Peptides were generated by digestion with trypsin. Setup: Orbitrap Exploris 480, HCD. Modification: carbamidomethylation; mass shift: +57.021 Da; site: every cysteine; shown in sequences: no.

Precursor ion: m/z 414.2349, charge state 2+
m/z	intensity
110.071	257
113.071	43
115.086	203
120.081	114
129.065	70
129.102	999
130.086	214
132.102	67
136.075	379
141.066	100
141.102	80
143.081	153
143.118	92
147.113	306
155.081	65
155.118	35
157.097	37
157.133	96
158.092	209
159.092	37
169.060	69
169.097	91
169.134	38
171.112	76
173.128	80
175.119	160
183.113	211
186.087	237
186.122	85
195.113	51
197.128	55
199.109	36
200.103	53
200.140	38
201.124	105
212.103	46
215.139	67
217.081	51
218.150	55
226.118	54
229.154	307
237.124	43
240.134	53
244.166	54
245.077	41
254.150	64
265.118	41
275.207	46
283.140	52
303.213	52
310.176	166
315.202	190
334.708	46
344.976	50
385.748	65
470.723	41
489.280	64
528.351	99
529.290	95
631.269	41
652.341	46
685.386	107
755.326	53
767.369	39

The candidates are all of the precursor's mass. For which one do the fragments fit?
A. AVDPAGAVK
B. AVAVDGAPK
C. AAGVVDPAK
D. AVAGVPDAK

C, peptide AAGVVDPAK. b and y ions that find a matching peak: 2 for A, 4 for B, 6 for C and 4 for D.

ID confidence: high, 99%
Fragment annotation: 147.11 y1+, 218.15 y2+, 315.20 y3+, 685.39 y7+, 143.08 b2+, 200.10 b3+, 129.10 y1-H2O+, 130.09 y1-NH3+, 200.14 y2-H2O+, 201.12 y2-NH3+, 115.09 a2+